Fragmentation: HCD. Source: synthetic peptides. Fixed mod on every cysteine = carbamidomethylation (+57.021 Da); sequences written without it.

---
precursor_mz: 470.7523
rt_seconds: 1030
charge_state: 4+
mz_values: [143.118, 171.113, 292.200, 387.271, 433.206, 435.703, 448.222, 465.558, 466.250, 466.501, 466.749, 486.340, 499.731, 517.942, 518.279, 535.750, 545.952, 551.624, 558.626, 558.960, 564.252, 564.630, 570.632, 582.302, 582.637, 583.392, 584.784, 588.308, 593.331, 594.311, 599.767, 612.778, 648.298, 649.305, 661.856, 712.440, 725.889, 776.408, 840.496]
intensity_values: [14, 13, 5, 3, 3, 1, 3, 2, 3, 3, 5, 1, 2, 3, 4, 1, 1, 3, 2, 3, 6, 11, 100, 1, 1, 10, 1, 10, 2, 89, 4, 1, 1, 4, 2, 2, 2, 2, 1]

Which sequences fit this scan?
VAGTTGAHHHAQEPVVIR [almost certain, 99%]

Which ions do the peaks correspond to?
387.271: y3, 486.340: y4, 583.392: y5, 292.200: y5++, 712.440: y6, 840.496: y7, 593.331: y10++, 661.856: y11++, 725.889: y13++, 776.408: y14++, 517.942: y14+++, 551.624: y15+++, 570.632: y16+++, 594.311: y17+++, 171.113: b2, 584.784: b12++, 649.305: b13++, 433.206: b13+++, 465.558: b14+++, 143.118: a2, 466.250: p-H2O++++, 466.501: p-NH3++++, 466.749: p-NH3++++ isotope, 518.279: y14+++ isotope

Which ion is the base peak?
m/z 570.632 = y16+++; the last 16 residues (GTTGAHHHAQEPVVIR), charge 3+.

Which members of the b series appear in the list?
b2, b12, b13 and b14.

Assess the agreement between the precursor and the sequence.
Calculated m/z 470.7526 implies an error of -0.6 ppm.

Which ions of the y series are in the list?
y3, y4, y5, y6, y7, y10, y11, y13, y14, y15, y16 and y17.